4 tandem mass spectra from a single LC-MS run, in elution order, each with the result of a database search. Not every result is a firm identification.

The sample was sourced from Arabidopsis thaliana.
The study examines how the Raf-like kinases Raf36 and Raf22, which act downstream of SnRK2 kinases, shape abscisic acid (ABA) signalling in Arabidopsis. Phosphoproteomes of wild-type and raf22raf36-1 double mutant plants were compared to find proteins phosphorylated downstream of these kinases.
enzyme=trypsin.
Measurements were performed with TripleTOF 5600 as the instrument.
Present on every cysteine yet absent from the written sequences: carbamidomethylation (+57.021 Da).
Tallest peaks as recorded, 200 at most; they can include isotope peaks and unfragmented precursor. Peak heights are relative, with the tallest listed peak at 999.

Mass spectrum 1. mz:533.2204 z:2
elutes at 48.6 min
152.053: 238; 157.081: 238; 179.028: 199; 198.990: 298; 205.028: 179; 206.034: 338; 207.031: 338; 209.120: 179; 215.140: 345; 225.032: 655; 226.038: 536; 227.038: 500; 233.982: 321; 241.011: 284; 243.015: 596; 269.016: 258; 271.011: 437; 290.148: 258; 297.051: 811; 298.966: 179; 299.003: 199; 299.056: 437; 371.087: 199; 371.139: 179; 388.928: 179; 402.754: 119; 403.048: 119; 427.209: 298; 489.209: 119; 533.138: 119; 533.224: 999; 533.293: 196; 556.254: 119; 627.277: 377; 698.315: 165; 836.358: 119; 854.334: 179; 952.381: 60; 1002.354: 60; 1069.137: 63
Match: IS(+79.97)SAAEHDR (confidence 70%); else ISS(+79.97)AAEHDR (confidence 20%)
The doubt is over which residue is modified.
Fragment matches, assuming the first: parent++ at 533.224, y5 at 627.277, y3 at 427.209, y2 at 290.148, y6 at 698.315, y4 at 556.254

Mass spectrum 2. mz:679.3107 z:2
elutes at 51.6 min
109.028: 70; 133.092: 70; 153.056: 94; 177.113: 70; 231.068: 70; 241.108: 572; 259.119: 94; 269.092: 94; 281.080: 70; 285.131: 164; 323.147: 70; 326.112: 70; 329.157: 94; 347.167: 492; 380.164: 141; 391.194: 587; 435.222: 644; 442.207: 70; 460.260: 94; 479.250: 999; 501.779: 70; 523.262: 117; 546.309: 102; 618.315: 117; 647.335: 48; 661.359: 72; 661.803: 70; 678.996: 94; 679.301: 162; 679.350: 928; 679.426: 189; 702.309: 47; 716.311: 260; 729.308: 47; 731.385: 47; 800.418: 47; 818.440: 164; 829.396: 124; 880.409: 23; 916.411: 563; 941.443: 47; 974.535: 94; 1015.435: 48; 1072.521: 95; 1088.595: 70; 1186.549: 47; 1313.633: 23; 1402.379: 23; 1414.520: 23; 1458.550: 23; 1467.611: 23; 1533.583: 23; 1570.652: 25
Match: GNNGVSIGTFS(+79.97)PK (confidence 95%)
Monoisotopic mass: 1356.6075 Da
Fragment matches: y8 at 916.411, y6 at 716.311, y8-H3PO4 at 818.440, y7 at 829.396, y6-H3PO4 at 618.315, y10 at 1072.521, b3-NH3 at 269.092, y4-H3PO4 at 460.260, y10-H3PO4 at 974.535, b4-NH3 at 326.112, b5 at 442.207, y11-H3PO4 at 1088.595, y11 at 1186.549

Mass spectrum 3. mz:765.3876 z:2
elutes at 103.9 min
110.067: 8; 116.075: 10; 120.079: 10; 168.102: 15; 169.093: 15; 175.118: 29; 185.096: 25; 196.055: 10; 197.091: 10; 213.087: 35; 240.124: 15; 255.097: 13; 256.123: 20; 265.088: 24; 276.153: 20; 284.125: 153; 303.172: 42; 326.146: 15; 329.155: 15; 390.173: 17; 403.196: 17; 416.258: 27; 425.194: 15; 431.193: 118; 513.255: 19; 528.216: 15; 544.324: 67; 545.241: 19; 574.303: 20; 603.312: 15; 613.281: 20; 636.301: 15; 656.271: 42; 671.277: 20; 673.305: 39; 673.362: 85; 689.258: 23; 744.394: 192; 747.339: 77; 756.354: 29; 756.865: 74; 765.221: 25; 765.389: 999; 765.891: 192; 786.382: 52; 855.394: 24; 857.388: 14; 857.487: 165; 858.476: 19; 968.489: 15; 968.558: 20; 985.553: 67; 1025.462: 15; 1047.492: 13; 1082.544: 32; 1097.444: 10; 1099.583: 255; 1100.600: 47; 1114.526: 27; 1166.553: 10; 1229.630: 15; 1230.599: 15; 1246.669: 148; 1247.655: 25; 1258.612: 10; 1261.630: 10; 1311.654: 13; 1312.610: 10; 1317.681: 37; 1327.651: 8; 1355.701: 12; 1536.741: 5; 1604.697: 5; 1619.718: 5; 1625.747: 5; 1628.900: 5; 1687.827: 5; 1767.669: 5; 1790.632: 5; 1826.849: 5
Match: DPAFNQLAEQLQR (confidence 99%)
Monoisotopic mass: 1528.7634 Da
Fragment matches: parent++ at 765.389, y9 at 1099.583, y6 at 744.394, parent++ 13C at 765.891, y7 at 857.487, b3 at 284.125, y10 at 1246.669, b4 at 431.193, y5 at 673.362, parent-NH3++ at 756.865, y4 at 544.324, y8 at 985.553, b7 at 786.382, b6-NH3 at 656.271, y2 at 303.172, b6 at 673.305, y11 at 1317.681, b2 at 213.087, y9-NH3 at 1082.544, y1 at 175.118, y3 at 416.258, b10 at 1114.526, b5 at 545.241, a4 at 403.196, b5-NH3 at 528.216, y10-NH3 at 1229.630, imm(F) at 120.079

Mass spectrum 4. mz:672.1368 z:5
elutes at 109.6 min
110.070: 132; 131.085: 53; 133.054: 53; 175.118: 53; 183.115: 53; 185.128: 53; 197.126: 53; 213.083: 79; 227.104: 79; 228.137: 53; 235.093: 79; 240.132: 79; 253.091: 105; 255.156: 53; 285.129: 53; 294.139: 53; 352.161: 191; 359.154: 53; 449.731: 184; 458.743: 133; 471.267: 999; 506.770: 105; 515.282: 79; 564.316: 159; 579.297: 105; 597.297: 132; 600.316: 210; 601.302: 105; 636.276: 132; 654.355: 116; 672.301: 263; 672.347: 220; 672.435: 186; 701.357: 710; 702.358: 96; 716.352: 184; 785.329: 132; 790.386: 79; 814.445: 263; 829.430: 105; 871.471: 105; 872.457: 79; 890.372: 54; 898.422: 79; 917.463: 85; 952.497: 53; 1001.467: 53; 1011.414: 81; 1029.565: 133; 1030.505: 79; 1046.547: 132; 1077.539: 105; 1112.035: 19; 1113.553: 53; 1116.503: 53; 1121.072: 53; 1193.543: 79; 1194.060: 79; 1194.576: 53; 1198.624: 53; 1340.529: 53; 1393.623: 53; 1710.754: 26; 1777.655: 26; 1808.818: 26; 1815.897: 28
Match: DHVLNHLSIPAACFTHPEISM(+15.99)VGLTEPQAR (confidence 90%)
Monoisotopic mass: 3355.6442 Da
Fragment matches: y4 at 471.267, y6 at 701.357, y7 at 814.445, y5 at 600.316, b3 at 352.161, b8-H2O++ at 449.731, b6 at 716.352, b8++ at 458.743, b9 at 1029.565, imm(H) at 110.070, b9-NH3++ at 506.770, b2 at 253.091, b5 at 579.297, b7 at 829.430, y8 at 871.471, y6 13C at 702.358, internal PE at 227.104, b9++ at 515.282, b16-H2O++ at 898.422, b21++ at 1194.060, y1 at 175.118, internal LN at 228.137, b20-NH3++ at 1112.035